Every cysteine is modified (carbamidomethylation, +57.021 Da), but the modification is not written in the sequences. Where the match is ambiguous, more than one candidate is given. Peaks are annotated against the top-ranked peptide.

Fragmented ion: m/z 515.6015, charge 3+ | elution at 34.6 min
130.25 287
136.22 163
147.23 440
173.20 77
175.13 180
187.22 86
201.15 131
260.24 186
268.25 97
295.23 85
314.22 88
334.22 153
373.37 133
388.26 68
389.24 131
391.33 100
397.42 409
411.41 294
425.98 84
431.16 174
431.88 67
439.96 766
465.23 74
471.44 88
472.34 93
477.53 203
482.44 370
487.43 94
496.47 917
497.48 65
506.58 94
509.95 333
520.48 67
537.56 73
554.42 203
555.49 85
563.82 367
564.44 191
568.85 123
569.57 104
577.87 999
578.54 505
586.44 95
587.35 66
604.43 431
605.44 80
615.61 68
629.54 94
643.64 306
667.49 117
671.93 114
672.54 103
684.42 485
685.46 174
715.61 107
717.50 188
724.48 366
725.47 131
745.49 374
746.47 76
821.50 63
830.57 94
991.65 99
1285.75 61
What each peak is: 147.23 [y1] | 260.24 [y2] | 391.33 [y3] | 554.42 [y4] | 667.49 [y5] | 724.48 [y6] | 537.56 [y9^2] | 615.61 [y10^2] | 671.93 [y11^2] | 715.61 [y12^2] | 477.53 [y12^3] | 472.34 [b4] | 684.42 [b6] | 821.50 [b7] | 411.41 [b7^2] | 439.96 [b8^2] | 991.65 [b9] | 496.47 [b9^2] | 577.87 [b10^2] | 1285.75 [b11] | 643.64 [b11^2] | 130.25 [y1-NH3] | 373.37 [y3-H2O] | 487.43 [b9-H2O^2] | 568.85 [b10-H2O^2] | 175.13 [a2] | 509.95 [parent-H2O^3] | 136.22 [immonium Y] | 555.49 [y4 13C] | 685.46 [b6 13C] | 725.47 [y6 13C]
Leading candidate: DSLRPDHGLYMIK, 99%
Chemical formula: C68H109N19O20S
Calculated mass: 1543.7817 Da
Precursor mass error: +0.6 ppm
Intensity explained: 60%
Cleavages seen: 11 of 12
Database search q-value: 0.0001
Organism: Homo sapiens
Measured neutral mass: 1543.783 Da
Residues whose order the peaks leave open: P5-D6

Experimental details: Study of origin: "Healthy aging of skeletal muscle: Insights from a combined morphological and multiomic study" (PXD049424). The sample originates from Homo sapiens. The sample: material: skeletal muscle biopsy; clinical group: healthy (no neuromuscular disorder); extract: whole tissue protein lysate, tryptic digest. Cleavage enzyme: trypsin. The fragmentation method was HCD, and the measurements were made on Orbitrap Fusion Lumos. Fragment m/z values are accurate only to about 0.5.